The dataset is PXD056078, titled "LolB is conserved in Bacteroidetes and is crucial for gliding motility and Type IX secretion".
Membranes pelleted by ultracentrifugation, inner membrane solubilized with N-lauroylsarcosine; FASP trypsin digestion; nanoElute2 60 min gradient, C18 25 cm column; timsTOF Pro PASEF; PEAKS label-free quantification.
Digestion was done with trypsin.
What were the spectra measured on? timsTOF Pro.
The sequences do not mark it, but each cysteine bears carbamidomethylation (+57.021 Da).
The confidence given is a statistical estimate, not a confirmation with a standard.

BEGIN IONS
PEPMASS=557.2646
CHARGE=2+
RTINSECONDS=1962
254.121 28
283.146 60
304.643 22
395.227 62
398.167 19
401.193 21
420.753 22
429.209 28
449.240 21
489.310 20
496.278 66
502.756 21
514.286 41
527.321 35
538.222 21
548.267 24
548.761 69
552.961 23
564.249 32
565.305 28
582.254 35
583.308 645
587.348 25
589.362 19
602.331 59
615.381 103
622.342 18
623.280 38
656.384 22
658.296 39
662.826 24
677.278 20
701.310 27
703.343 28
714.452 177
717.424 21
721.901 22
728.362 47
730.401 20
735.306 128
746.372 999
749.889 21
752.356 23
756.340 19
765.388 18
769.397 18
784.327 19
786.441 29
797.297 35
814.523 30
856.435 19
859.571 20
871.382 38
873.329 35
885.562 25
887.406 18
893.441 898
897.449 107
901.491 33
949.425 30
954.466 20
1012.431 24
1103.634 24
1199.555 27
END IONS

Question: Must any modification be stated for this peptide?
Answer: No, none.

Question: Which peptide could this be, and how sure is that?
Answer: GYFYSTTFK (prob. 99%)

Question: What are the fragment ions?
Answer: y3 (395.227) | y4 (496.278) | y5 (583.308) | y6 (746.372) | y7 (893.441) | y6-H2O (728.362)

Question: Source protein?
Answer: TonB-dependent transporter Oar-like beta-barrel domain-containing protein (Fjoh_3841, A5FD66), residues 816 to 824.